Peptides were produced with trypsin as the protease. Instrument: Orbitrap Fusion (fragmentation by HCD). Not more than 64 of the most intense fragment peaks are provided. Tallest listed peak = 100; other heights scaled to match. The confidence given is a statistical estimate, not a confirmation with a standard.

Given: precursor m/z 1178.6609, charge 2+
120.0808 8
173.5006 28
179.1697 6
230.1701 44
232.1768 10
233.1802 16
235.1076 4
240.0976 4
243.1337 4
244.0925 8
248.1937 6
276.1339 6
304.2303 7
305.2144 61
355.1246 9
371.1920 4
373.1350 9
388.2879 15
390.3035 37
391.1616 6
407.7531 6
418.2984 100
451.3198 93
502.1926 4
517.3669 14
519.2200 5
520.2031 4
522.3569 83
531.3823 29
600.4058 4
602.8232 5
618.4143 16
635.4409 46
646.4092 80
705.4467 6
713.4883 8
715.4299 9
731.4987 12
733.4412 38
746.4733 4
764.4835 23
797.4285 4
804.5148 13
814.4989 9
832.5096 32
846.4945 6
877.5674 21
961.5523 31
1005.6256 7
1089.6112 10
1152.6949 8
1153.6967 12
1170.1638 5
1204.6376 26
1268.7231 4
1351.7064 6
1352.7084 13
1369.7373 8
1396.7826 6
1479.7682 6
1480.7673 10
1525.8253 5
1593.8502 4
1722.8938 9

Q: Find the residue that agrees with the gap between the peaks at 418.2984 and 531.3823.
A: Peak-to-peak difference 113.0839; matches leucine or isoleucine (L/I), residue mass 113.0841.

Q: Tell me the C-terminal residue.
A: Lysine [K].

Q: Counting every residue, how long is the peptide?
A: It has 15 residues.

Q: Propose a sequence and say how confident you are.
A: [+304.2071]-LLDSVEQDFQLEIAK[+304.2071]
Match confidence: firm

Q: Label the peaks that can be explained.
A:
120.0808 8 immonium F
173.5006 28 ?
179.1697 6 ?
230.1701 44 ?
232.1768 10 ?
233.1802 16 ?
235.1076 4 ?
240.0976 4 ?
243.1337 4 internal LE
244.0925 8 internal QD
248.1937 6 ?
276.1339 6 internal FQ
304.2303 7 ?
305.2144 61 cleaved tag
355.1246 9 internal EQD-H2O
371.1920 4 internal QLE
373.1350 9 internal EQD
388.2879 15 ?
390.3035 37 a1
391.1616 6 internal QDF
407.7531 6 ?
418.2984 100 b1
451.3198 93 y1
502.1926 4 ?
517.3669 14 ?
519.2200 5 internal QDFQ
520.2031 4 internal EQDF
522.3569 83 y2
531.3823 29 b2
600.4058 4 ?
602.8232 5 ?
618.4143 16 a3
635.4409 46 y3
646.4092 80 b3
705.4467 6 a4
713.4883 8 ?
715.4299 9 b4-H2O
731.4987 12 ?
733.4412 38 b4
746.4733 4 y4-H2O
764.4835 23 y4
797.4285 4 ?
804.5148 13 a5
814.4989 9 b5-H2O
832.5096 32 b5
846.4945 6 ?
877.5674 21 y5
961.5523 31 b6
1005.6256 7 y6
1089.6112 10 b7
1152.6949 8 y7
1153.6967 12 ?
1170.1638 5 ?
1204.6376 26 b8
1268.7231 4 ?
1351.7064 6 b9
1352.7084 13 ?
1369.7373 8 ?
1396.7826 6 ?
1479.7682 6 b10
1480.7673 10 b10+i
1525.8253 5 ?
1593.8502 4 ?
1722.8938 9 ?